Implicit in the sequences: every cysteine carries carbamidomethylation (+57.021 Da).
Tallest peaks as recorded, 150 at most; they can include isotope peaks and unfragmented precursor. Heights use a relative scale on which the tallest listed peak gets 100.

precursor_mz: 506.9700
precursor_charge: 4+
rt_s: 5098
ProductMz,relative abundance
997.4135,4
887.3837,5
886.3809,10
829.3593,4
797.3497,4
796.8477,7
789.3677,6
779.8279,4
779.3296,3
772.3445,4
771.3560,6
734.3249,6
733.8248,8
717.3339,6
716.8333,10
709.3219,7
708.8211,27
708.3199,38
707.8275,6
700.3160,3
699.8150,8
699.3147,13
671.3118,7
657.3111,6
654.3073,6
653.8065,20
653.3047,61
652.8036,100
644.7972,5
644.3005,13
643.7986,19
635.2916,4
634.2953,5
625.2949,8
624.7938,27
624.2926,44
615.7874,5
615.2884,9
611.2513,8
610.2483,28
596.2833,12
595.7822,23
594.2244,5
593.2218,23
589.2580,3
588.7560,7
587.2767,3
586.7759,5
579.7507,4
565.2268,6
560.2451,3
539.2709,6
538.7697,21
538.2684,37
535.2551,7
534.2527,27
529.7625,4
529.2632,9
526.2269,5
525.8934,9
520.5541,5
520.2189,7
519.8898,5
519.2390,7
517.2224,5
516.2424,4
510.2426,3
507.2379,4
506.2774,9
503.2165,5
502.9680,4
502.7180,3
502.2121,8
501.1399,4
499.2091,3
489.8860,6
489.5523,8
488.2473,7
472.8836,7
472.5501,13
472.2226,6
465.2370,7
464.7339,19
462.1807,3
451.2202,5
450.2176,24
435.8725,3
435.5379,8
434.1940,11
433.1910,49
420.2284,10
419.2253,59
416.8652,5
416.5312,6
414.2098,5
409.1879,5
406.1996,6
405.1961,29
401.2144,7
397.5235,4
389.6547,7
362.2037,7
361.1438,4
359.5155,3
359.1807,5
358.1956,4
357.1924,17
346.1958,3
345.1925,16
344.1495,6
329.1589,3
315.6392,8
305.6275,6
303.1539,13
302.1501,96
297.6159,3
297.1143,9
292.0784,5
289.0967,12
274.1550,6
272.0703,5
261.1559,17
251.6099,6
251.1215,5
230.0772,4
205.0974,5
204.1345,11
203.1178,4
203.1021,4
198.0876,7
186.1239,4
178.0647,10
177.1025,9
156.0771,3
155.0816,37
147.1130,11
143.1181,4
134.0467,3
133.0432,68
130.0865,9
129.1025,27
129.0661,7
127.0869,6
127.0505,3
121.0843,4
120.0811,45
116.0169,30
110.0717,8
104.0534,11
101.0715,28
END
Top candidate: PGFMCQGGDFTRHN(deam)GTGGK 90%
Mods: deamidation on N14; Formula: C84H125N27O28S2; Theoretical neutral mass: 2023.8629 Da; Matched intensity: 73%
Peaks accounted for: y1 = 147.1130, y2 = 204.1345, y3 = 261.1559, y4 = 362.2037, y5 = 419.2253, y6 = 534.2527, y7 = 671.3118, y8^2 = 414.2098, y9^2 = 464.7339, y10^2 = 538.2684, y10^3 = 359.1807, y11^2 = 595.7822, y11^3 = 397.5235, y12^2 = 624.2926, y12^3 = 416.5312, y13^2 = 652.8036, y13^3 = 435.5379, y14^2 = 716.8333, y15^2 = 796.8477, b2 = 155.0816, b3 = 302.1501, b4 = 433.1910, b5 = 593.2218, y1-18 = 129.1025, y1-17 = 130.0865, y2-18 = 186.1239, y5-18 = 401.2144, y6-18 = 516.2424, y6-17 = 517.2224, y10-18^2 = 529.2632, y11-18^2 = 586.7759, y12-18^2 = 615.2884, y13-18^2 = 643.7986, y14-18^2 = 707.8275, y14-17^2 = 708.3199, a2 = 127.0869, a3 = 274.1550, a4 = 405.1961, a5 = 565.2268, int(GF-28) = 177.1025, int(GF) = 205.0974, int(GGD) = 230.0772, int(CQ) = 289.0967, int(MC) = 292.0784, int(TRHN(deam)) = 510.2426, immonium Q = 101.0715, immonium M = 104.0534, immonium H = 110.0717, immonium F = 120.0811, immonium C(cam) = 133.0432, immonium F isotope = 121.0843, immonium C(cam) isotope = 134.0467, b3 isotope = 303.1539, y10^3 isotope = 359.5155, a4 isotope = 406.1996, y12^3 isotope = 416.8652, y5 isotope = 420.2284, b4 isotope = 434.1940, y13^3 isotope = 435.8725, y9^2 isotope = 465.2370, y10-18^2 isotope = 529.7625, y6 isotope = 535.2551, y10^2 isotope = 538.7697, y10^2 2nd isotope = 539.2709, y11-18^2 isotope = 587.2767, b5 isotope = 594.2244, y11^2 isotope = 596.2833, y12-18^2 isotope = 615.7874, y12^2 isotope = 624.7938, y12^2 2nd isotope = 625.2949, y13-18^2 isotope = 644.3005, y13-18^2 2nd isotope = 644.7972, y13^2 isotope = 653.3047, y13^2 2nd isotope = 653.8065, y13^2 3rd isotope = 654.3073, y14-17^2 isotope = 708.8211, y14-17^2 2nd isotope = 709.3219, y14^2 isotope = 717.3339, y15^2 isotope = 797.3497

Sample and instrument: The sample material stems from Homo sapiens. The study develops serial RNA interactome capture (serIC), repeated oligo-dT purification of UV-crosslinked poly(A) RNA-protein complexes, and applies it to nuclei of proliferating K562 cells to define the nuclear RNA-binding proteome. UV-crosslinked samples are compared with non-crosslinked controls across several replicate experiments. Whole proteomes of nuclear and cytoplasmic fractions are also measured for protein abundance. The sample: strain: K562; material: cytoplasmic fraction; extract: total protein; method: nanoLC-MS/MS Q Exactive Plus, data-dependent. Fragmentation by HCD.